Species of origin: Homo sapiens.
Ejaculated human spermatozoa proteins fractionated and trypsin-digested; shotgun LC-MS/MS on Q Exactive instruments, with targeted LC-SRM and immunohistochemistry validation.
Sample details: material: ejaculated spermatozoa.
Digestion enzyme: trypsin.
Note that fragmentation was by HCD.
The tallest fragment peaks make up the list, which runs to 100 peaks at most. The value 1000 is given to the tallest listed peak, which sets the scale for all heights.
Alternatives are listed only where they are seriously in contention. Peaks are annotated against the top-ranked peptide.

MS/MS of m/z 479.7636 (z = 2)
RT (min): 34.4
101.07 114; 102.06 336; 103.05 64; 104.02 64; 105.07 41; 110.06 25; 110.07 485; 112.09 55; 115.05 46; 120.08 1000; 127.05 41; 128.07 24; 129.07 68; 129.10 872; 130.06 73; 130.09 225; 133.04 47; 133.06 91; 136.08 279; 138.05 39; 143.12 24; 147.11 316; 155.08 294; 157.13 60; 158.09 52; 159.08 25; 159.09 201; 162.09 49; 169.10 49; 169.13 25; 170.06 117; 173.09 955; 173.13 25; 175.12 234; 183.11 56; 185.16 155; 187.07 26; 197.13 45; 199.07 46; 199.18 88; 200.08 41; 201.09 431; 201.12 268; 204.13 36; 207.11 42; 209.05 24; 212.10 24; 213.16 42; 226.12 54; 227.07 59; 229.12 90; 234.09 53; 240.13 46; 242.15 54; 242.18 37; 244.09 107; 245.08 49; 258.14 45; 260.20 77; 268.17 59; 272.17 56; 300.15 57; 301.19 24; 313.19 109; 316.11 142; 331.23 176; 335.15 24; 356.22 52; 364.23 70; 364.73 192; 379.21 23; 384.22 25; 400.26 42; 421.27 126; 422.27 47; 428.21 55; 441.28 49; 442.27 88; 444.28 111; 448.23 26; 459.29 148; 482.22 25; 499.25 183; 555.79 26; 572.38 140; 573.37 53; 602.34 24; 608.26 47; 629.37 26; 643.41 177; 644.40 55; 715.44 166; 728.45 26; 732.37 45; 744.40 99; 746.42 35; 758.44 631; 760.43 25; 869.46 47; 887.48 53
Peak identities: 173.09 = a2; 129.10 = y1-H2O; 758.44 = y7; 201.09 = b2; 102.06 = imm(E); 147.11 = y1; 130.09 = y1-NH3; 643.41 = y6; 331.23 = y3; 459.29 = y4; 316.11 = b3; 572.38 = y5; 101.07 = imm(Q); 313.19 = internal ALQ; 442.27 = y4-NH3; 260.20 = y2; 300.15 = internal DAL; 428.21 = internal DALQ; 887.48 = y8; 441.28 = y4-H2O; 242.18 = y2-H2O; 384.22 = internal ALQA; 482.22 = b5-H2O
Best hit: AEDALQALK
Probability: 0.99
Theoretical neutral mass: 957.5131 Da
Mass error: -0.5 ppm
Explained intensity: 44%
Bonds covered: 8 of 8
Protein match: Spermatogenesis-associated protein 31E1 (SPATA31E1, Q6ZUB1)
Position in protein: 1029-1037
Species: Homo sapiens
Neutral mass: 957.513 Da
Order not fixed by the main ion series: none